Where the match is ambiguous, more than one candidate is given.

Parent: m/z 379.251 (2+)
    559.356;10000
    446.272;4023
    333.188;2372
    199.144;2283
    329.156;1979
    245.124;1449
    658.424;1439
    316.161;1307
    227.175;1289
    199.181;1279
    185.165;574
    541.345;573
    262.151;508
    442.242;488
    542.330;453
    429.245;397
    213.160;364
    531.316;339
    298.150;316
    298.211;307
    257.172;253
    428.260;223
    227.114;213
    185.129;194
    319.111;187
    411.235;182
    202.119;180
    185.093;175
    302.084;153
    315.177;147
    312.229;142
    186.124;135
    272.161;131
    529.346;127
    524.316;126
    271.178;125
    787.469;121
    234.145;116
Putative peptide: VVLLASR (prob. 0.99)
Modified residues: none
Elemental formula: C34H64N10O9
Calculated monoisotopic mass: 756.4858 Da
Share of listed intensity explained: 85%
Bonds covered: 5 of 6
Measured neutral mass: 756.487 Da
Residues whose order the peaks leave open: S6-R7
Peak annotations:
262.15  y(2)
333.19  y(3)
446.27  y(4)
559.36  y(5)
658.42  y(6)
199.14  b(2)
312.23  b(3)
245.12  y(2)-NH3
315.18  y(3)-H2O
316.16  y(3)-NH3
428.26  y(4)-H2O
429.25  y(4)-NH3
541.35  y(5)-H2O
542.33  y(5)-NH3
271.18  y(5)-H2O^2
185.13  LA internal
185.17  VL-CO internal
199.18  LL-CO internal
213.16  VL internal
227.18  LL internal
272.16  LAS internal
298.21  LLA internal

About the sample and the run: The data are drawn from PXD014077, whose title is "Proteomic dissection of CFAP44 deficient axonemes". The sample was sourced from Leishmania mexicana MHOM/GT/2001/U1103. The protease here was trypsin. Instrument and fragmentation method: Q Exactive, HCD.